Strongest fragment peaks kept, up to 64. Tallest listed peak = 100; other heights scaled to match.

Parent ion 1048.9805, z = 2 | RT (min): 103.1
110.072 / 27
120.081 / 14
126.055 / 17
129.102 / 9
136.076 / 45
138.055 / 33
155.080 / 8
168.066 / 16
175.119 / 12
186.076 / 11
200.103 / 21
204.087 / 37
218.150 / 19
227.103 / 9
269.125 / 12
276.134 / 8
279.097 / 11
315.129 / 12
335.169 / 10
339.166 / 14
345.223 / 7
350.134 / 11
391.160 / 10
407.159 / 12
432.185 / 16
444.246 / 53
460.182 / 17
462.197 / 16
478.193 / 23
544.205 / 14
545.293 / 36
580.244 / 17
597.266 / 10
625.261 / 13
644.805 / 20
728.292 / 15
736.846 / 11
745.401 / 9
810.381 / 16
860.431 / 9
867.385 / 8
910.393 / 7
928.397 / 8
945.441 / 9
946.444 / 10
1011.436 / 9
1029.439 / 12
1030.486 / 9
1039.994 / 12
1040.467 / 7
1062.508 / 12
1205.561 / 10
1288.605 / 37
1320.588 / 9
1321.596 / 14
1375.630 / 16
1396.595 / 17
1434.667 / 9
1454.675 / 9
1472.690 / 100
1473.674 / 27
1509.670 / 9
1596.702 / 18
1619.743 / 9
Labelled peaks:
* 175.12 = y(1)
* 1396.60 = y(11)
* 1509.67 = y(12)
* 1596.70 = y(13)
* 867.39 = y(14)²⁺
* 1040.47 = prec-NH3²⁺
* 110.07 = Imm-H
* 136.08 = Imm-Y
Putative peptide: LSYHSIC[Carbamidomethyl]TSEEWQGLMR
ID confidence: 0.90
Mods: carbamidomethylation on C7 | Formula: C90H137N25O29S2 | Theoretical neutral mass: 2095.9455 Da | Matched intensity: 13% | Cleavages seen: 5 of 16 | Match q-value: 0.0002

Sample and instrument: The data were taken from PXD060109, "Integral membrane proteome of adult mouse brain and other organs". Species: Mus musculus. Proteolysis was carried out with trypsin.